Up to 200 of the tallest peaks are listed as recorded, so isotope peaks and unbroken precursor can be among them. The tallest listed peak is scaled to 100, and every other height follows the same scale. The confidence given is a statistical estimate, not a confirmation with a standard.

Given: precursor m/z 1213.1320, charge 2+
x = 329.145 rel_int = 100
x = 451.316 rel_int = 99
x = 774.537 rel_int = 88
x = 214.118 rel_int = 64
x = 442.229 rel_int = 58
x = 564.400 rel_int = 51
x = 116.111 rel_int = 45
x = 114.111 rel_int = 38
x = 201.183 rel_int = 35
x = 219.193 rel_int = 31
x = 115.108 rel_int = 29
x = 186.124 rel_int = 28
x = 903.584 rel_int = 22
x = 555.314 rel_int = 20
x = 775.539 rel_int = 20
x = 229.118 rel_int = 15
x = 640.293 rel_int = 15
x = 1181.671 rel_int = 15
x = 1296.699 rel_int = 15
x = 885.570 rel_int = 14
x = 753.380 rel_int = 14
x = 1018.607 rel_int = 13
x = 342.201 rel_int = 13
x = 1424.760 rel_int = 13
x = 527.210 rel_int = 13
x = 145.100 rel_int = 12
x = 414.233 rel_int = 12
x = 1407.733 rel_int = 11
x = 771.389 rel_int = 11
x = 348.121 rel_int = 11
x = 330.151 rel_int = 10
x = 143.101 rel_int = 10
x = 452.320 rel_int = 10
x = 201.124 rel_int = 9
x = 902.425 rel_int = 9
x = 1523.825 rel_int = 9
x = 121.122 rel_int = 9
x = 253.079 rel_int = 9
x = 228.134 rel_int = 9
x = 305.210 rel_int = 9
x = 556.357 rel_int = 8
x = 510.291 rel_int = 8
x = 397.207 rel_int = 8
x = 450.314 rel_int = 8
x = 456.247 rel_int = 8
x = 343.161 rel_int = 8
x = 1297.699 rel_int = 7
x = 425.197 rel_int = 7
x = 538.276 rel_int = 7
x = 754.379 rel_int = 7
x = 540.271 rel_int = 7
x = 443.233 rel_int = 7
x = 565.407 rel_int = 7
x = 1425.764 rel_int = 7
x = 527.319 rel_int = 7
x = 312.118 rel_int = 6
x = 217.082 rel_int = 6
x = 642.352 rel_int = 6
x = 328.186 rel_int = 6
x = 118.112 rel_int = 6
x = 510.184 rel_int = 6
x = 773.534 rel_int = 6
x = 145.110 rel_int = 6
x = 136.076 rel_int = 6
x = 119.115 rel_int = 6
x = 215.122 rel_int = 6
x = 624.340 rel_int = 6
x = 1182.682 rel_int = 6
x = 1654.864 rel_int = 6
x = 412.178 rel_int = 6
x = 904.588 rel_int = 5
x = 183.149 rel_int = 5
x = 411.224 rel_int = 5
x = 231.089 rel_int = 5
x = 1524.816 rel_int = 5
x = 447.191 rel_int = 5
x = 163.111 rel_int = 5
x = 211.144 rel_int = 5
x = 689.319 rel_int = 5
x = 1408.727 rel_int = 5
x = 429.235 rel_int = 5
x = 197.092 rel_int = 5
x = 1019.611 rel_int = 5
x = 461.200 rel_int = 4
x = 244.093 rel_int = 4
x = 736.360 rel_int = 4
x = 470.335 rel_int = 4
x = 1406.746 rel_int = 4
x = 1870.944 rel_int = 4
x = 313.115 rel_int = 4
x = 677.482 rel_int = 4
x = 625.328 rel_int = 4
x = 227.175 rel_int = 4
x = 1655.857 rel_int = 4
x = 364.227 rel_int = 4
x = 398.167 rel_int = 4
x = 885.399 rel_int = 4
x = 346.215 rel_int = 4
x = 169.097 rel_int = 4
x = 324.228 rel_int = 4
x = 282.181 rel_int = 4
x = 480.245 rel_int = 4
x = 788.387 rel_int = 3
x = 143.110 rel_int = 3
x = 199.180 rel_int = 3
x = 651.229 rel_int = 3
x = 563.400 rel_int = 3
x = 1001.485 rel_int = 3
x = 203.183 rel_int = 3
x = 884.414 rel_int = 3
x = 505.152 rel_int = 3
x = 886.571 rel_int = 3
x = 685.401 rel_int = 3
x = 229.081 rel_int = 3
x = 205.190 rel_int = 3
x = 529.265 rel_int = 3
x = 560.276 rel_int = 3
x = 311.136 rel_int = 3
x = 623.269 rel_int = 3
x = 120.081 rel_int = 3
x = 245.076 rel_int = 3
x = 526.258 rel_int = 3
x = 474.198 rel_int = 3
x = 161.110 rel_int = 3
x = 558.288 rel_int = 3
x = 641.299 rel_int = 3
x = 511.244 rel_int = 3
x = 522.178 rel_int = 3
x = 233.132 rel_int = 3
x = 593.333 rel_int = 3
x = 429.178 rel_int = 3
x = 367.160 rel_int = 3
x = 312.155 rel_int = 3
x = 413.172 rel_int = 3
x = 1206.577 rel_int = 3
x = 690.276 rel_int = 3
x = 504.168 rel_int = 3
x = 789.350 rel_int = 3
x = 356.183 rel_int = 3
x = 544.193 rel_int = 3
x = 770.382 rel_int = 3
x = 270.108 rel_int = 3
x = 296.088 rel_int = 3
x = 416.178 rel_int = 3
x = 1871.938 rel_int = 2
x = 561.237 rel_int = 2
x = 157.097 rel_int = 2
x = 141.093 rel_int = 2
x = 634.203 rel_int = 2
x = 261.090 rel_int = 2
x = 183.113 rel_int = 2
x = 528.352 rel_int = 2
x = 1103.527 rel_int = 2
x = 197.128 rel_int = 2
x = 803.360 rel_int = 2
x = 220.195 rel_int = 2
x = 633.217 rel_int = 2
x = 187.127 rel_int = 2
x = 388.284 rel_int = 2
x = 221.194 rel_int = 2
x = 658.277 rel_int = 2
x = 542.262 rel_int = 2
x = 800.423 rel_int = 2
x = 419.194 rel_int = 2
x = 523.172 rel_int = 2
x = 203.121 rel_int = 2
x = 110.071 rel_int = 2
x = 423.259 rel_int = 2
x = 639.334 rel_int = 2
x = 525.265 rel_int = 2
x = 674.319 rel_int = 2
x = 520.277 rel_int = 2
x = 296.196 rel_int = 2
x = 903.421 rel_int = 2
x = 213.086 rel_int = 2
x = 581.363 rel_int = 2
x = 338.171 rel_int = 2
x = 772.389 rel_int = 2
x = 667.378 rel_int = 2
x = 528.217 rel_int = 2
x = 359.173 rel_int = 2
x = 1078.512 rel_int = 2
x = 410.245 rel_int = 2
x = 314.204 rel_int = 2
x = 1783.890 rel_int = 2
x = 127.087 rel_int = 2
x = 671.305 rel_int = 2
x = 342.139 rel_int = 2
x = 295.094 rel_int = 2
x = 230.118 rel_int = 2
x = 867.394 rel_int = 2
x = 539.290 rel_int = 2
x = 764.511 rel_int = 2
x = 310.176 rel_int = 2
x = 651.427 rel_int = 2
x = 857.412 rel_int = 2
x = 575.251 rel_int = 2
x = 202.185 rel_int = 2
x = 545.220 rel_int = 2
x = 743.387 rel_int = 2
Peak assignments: 114.111 [reporter ion], 115.108 [reporter ion], 116.111 [reporter ion], 118.112 [reporter ion], 119.115 [reporter ion], 121.122 [reporter ion], 136.076 [imm Y], 183.113 [internal-LS-18], 183.149 [internal-PI-28], 186.124 [a2], 187.127 [a2 M+1], 197.092 [b2-17], 199.180 [internal-LL-28], 201.124 [internal-LS], 211.144 [internal-PI], 214.118 [b2], 215.122 [b2 M+1], 217.082 [internal-SE], 227.175 [internal-LL], 228.134 [internal-VQ], 229.118 [internal-DL], 230.118 [internal-DL M+1], 244.093 [internal-QD], 245.076 [internal-DE], 261.090 [internal-EM], 305.210 [whole tag], 311.136 [b3-18], 312.118 [b3-17], 324.228 [internal-PIL], 328.186 [internal-VDL], 329.145 [b3], 330.151 [b3 M+1], 342.201 [internal-DLL], 343.161 [internal-VQD], 348.121 [internal-SEM], 359.173 [internal-MVQ], 414.233 [a4], 425.197 [b4-17], 429.235 [internal-DLLS], 442.229 [b4], 443.233 [b4 M+1], 447.191 [internal-SEMV], 451.316 [y1], 452.320 [y1 M+1], 474.198 [internal-MVQD], 527.319 [a5], 555.314 [b5], 564.400 [y2], 565.407 [y2 M+1], 624.340 [b6-18], 642.352 [b6], 677.482 [y3], 753.380 [b7-18], 754.379 [b7-18 M+1], 771.389 [b7], 772.389 [b7 M+1], 774.537 [y4], 775.539 [y4 M+1], 884.414 [b8-18], 885.399 [b8-17], 885.570 [y5-18], 886.571 [y5-18 M+1], 902.425 [b8], 903.421 [b8 M+1], 903.584 [y5], 904.588 [y5 M+1], 1001.485 [b9], 1018.607 [y6], 1019.611 [y6 M+1], 1181.671 [y7], 1182.682 [y7 M+1], 1296.699 [y8], 1297.699 [y8 M+1], 1406.746 [y9-18], 1407.733 [y9-17], 1408.727 [y9-17 M+1], 1424.760 [y9], 1425.764 [y9 M+1], 1523.825 [y10], 1524.816 [y10 M+1], 1654.864 [y11], 1655.857 [y11 M+1], 1783.890 [y12], 1870.944 [y13], 1871.938 [y13 M+1]
Peptide: NVDLLSEMVQDYDEPILK[iTRAQ8plex]
ID confidence: confident
PTMs: an iTRAQ 8-plex tag on K18
Error: +3.9 ppm
Backbone bonds with an ion: 16 of 17
From protein: Nucleosome assembly protein 1-like 4 (C7M84_011268, A0A423T1L6)
Residues: 147-164
Species: Penaeus vannamei
Observed mass: 2424.249 Da
Order not fixed by the main ion series: N1-V2

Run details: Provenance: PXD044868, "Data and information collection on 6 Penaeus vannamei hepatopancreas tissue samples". Sample: Penaeus vannamei. Digestion was done with trypsin. The instrument was Q Exactive HF.